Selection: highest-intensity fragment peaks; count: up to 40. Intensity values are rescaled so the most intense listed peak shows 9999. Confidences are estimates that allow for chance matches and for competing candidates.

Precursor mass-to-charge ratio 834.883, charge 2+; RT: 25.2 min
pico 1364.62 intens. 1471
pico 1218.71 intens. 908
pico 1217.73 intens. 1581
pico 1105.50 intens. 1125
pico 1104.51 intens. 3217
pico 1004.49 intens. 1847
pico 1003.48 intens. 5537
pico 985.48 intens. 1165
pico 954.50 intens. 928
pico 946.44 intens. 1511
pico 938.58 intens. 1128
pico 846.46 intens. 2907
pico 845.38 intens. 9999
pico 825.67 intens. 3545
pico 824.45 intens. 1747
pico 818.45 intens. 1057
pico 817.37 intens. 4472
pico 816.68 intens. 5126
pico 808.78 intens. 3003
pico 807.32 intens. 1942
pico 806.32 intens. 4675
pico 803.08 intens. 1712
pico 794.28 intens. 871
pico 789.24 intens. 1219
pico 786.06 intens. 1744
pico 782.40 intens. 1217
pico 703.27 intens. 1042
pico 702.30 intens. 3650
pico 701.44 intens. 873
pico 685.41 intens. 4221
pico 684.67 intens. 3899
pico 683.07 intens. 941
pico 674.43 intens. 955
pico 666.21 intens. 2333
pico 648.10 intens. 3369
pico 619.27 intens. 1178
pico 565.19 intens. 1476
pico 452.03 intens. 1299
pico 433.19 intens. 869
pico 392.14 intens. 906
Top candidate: (cam)-SC(cam)M(ox)LTGTPESVQSAK
Match probability: 0.80
Precursor neutral mass: 1667.751 Da
Labelled peaks: 433.19 -> y4+, 452.03 -> b3+, 565.19 -> b4+, 619.27 -> y6+, 666.21 -> b5+, 683.07 -> y13++, 806.32 -> b7-H2O+, 807.32 -> b7-H2O+ isotope, 825.67 -> parent-H2O++, 845.38 -> y8+, 846.46 -> y8+ isotope, 946.44 -> y9+, 985.48 -> y10-H2O+, 1003.48 -> y10+, 1004.49 -> y10+ isotope, 1104.51 -> y11+, 1105.50 -> y11+ isotope, 1217.73 -> y12+, 1218.71 -> y12+ isotope, 1364.62 -> y13+

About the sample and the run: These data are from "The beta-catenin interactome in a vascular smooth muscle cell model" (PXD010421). Organism(s): Rattus norvegicus. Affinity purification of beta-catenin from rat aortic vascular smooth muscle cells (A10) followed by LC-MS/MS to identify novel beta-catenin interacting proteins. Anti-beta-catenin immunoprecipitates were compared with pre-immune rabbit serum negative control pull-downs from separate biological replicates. Sample details: strain: A10 (ATCC CRL-1476); material: aortic vascular smooth muscle cells; medium: high glucose DMEM with 10% fetal bovine serum; treatment: rabbit serum control pull-down; extract: immunoprecipitate eluate. Digestion of the proteins employed trypsin. Instrument and fragmentation method: LTQ Orbitrap Elite, CID. Fragment m/z values are accurate only to about 0.5.